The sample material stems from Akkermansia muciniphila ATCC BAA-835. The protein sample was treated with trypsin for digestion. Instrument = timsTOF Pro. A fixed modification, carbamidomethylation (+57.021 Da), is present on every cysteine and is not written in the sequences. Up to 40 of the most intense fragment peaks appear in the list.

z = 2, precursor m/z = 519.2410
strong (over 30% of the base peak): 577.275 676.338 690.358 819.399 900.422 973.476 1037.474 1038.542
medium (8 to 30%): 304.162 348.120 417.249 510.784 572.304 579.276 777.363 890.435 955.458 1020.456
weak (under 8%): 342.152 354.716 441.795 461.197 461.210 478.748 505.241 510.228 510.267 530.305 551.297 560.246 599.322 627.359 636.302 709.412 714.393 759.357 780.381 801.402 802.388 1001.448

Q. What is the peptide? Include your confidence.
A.
- M[Oxidation]AELCIER (99%)

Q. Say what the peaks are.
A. 690.358 (y5) | 577.275 (y4) | 819.399 (y6) | 1037.474 (precursor) | 348.120 (b3) | 890.435 (y7) | 417.249 (y3) | 304.162 (y2) | 510.228 (precursor-H2O^2) | 802.388 (y6-NH3) | 461.210 (b4) | 560.246 (y4-NH3) | 801.402 (y6-H2O)

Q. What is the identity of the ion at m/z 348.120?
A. The peak at m/z 348.120 comes from b3, that is, the first 3 residues (MAE), charge 1+.

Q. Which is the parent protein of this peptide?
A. Transcription termination factor Rho (rho, B2UQ10), residues 481 to 488.